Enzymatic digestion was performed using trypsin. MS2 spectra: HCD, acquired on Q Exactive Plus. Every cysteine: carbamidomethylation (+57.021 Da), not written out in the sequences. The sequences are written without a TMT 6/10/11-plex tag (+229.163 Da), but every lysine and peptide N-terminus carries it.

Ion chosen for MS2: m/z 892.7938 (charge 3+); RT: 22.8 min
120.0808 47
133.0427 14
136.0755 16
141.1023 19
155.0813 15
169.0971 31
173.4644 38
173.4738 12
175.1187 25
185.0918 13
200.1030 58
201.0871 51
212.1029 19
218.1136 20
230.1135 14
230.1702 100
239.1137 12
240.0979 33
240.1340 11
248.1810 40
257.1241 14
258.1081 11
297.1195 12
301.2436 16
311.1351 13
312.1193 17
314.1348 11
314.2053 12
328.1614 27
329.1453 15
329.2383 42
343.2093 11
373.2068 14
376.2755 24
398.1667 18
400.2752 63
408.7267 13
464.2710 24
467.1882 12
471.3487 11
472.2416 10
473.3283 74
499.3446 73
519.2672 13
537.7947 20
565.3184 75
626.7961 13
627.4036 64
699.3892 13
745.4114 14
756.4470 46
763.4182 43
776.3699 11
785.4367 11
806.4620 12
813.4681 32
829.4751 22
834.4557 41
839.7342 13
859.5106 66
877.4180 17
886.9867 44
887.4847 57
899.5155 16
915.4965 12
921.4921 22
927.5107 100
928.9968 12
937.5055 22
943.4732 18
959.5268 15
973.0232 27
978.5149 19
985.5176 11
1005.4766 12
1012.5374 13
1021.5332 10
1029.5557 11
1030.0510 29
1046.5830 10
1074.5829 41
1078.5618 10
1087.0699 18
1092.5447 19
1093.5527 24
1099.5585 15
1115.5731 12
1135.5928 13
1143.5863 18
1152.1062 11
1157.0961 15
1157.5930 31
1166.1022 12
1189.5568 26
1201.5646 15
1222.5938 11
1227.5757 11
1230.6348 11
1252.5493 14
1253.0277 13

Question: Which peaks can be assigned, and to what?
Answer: 218.1136 (y2+); 329.2383 (b1+); 400.2752 (b2+); 499.3446 (b3+); 627.4036 (b4+); 756.4470 (b5+); 813.4681 (b6+); 927.5107 (b7+); 1074.5829 (b8+); 829.4751 (b11++); 886.9867 (b12++); 937.5055 (b13++); 973.0232 (b14++); 1030.0510 (b15++); 1087.0699 (b16++); 1115.5731 (b17++); 1166.1022 (b18++); 200.1030 (y2-H2O+); 201.0871 (y2-NH3+); 328.1614 (y3-H2O+); 329.1453 (y3-NH3+); 928.9968 (b13-NH3++); 1021.5332 (b15-NH3++); 1078.5618 (b16-NH3++); 1157.0961 (b18-H2O++); 1157.5930 (b18-NH3++); 301.2436 (a1+); 471.3487 (a3+); 899.5155 (a7+); 1046.5830 (a8+); 699.3892 (PEKD internal); 120.0808 (F immonium); 230.1702 (cleaved tag); 887.4847 (b12++ 13C)

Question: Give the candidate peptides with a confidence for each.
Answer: VAVQEGNFPEKDTANNGTQQA (0.99)

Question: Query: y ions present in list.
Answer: y2.

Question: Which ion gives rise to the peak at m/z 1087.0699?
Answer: m/z 1087.0699 = b16++; the first 16 residues (VAVQEGNFPEKDTANN), charge 2+.

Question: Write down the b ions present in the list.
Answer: b1, b2, b3, b4, b5, b6, b7, b8, b11, b12, b13, b14, b15, b16, b17 and b18.

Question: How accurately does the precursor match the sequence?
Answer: The theoretical m/z is 892.7925, which gives an error of +1.5 ppm.